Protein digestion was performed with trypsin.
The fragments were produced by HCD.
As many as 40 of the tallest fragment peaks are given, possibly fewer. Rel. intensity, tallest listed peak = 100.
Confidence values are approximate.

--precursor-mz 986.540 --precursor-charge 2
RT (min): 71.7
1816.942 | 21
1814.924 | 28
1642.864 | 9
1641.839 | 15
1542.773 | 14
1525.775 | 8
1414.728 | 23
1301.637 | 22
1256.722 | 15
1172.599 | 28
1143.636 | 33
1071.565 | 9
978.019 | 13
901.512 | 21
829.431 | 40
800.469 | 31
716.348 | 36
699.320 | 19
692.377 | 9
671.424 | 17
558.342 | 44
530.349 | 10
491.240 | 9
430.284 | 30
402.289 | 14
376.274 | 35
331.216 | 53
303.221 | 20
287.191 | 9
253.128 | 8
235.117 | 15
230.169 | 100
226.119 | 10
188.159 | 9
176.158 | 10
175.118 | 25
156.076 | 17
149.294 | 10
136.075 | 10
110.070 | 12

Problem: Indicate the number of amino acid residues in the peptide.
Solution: Residues: 15.

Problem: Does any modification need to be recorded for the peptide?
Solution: Yep: a TMT 6/10/11-plex tag on the N-terminus and carbamidomethylation on C13.

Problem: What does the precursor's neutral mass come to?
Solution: Neutral mass: 1971.065 Da; formula: (m/z − 1.00728) × 2.

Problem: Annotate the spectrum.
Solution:
mz,ion
175.12,y1
491.24,y4
716.35,y6
829.43,y7
1071.57,y9
1172.60,y10
1301.64,y11
1414.73,y12
1542.77,y13
1641.84,y14
331.22,b1
430.28,b2
558.34,b3
671.42,b4
800.47,b5
901.51,b6
1143.64,b8
1256.72,b9
699.32,y6-NH3
1525.78,y13-NH3
303.22,a1
402.29,a2
530.35,a3
978.02,p-NH3 2+
226.12,internal PQ
230.17,cleaved tag

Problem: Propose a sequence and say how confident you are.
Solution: [TMT6plex]-TVQLETLELPQGC[Carbamidomethyl]VR
Assignment confidence: 0.99